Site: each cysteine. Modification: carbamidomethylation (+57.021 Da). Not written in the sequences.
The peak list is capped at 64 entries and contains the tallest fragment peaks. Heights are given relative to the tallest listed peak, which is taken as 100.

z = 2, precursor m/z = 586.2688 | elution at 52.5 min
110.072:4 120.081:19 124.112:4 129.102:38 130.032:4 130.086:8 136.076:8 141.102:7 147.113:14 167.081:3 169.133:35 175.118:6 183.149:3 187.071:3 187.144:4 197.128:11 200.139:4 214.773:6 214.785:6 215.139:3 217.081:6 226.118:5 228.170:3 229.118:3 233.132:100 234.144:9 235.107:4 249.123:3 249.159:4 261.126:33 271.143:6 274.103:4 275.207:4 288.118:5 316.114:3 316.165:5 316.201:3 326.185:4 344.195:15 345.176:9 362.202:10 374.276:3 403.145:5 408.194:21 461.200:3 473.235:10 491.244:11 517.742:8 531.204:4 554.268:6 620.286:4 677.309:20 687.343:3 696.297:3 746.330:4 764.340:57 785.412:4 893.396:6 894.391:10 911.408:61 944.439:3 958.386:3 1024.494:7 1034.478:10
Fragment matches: {"147.113": "y1", "234.144": "y2", "362.202": "y3", "491.244": "y4", "620.286": "y5", "677.309": "y6", "764.340": "y7", "911.408": "y8", "1024.494": "y9", "261.126": "b2", "408.194": "b3", "129.102": "y1-H2O", "130.086": "y1-NH3", "344.195": "y3-H2O", "345.176": "y3-NH3", "473.235": "y4-H2O", "746.330": "y7-H2O", "893.396": "y8-H2O", "197.128": "b2-CH4SO", "233.132": "a2", "554.268": "parent-CH4SO^2", "187.071": "int. GE", "235.107": "int. FS", "274.103": "int. SGE", "316.114": "int. GEE", "403.145": "int. SGEE", "120.081": "imm. F"}
Proposed peptides:
1. M[Oxidation]LFSGEEQSK (99%)
Mods: oxidation on M1
Elemental formula: C49H78N12O19S
Monoisotopic mass: 1170.5227 Da
Share of listed intensity explained: 71%
Bond coverage: 9 of 9
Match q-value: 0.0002
Order taken from the database: none

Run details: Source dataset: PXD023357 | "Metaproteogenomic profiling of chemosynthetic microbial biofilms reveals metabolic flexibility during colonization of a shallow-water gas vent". Conditions of this sample: organism: microbial mat metagenome (Epsilon- and Gammaproteobacteria); material: filamentous microbial biofilm; setting: shallow-water marine gas vent, about 3 m depth; extract: total protein, Laemmli buffer and urea, in-gel trypsin digest; method: label-free nanoLC-MS/MS, C18, Q Exactive HF, data-dependent acquisition. Protease: trypsin.